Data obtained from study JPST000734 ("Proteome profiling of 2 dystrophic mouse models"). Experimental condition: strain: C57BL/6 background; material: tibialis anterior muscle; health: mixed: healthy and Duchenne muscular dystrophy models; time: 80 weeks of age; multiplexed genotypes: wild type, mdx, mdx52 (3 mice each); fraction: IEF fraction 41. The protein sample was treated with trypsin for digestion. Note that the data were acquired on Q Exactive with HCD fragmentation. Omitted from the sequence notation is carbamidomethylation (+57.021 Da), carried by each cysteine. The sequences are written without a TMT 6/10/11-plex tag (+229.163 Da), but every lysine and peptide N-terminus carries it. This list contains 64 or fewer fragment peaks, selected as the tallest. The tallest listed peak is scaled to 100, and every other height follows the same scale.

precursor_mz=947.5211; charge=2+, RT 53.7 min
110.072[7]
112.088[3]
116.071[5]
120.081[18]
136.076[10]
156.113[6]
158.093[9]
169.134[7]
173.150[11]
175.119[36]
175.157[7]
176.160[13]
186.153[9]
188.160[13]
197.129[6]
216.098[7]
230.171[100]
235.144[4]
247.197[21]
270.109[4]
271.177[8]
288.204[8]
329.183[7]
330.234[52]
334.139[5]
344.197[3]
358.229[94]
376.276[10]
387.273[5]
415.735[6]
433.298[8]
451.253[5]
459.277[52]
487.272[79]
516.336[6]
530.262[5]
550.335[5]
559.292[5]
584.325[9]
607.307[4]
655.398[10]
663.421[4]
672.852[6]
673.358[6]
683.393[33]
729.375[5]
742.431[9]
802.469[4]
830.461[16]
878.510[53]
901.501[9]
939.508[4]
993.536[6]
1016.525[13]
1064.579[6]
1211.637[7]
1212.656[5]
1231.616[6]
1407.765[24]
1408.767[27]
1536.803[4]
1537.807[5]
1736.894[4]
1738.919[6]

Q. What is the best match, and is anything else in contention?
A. QEPVFADTNLYVLR, 99%

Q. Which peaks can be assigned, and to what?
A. [(112.088, "R-NH3 immonium"), (120.081, "F immonium"), (136.076, "Y immonium"), (158.093, "y1-NH3"), (169.134, "internal PV-CO"), (175.119, "y1"), (197.129, "internal PV"), (216.098, "internal TN"), (230.171, "cleaved tag"), (271.177, "y2-NH3"), (288.204, "y2"), (329.183, "internal TNL"), (330.234, "a1"), (334.139, "internal FAD"), (344.197, "internal PVF"), (358.229, "b1"), (387.273, "y3"), (459.277, "a2"), (487.272, "b2"), (530.262, "internal PVFAD"), (550.335, "y4"), (584.325, "b3"), (655.398, "a4"), (663.421, "y5"), (683.393, "b4"), (802.469, "a5"), (830.461, "b5"), (878.510, "y7"), (901.501, "b6"), (993.536, "y8"), (1016.525, "b7"), (1064.579, "y9"), (1211.637, "y10"), (1231.616, "b9"), (1407.765, "y12"), (1408.767, "y12 isotope"), (1536.803, "y13"), (1537.807, "y13 isotope")]

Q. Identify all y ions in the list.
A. y1, y2, y3, y4, y5, y7, y8, y9, y10, y12 and y13.

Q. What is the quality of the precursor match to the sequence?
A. m/z (calc) = 947.5172; error = +4.1 ppm.

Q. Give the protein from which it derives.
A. Histone-lysine N-methyltransferase Smyd1 (Smyd1, P97443), residues 339 to 352.

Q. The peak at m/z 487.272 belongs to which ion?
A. Peak m/z 487.272 -> b2: the first 2 residues (QE), charge 1+.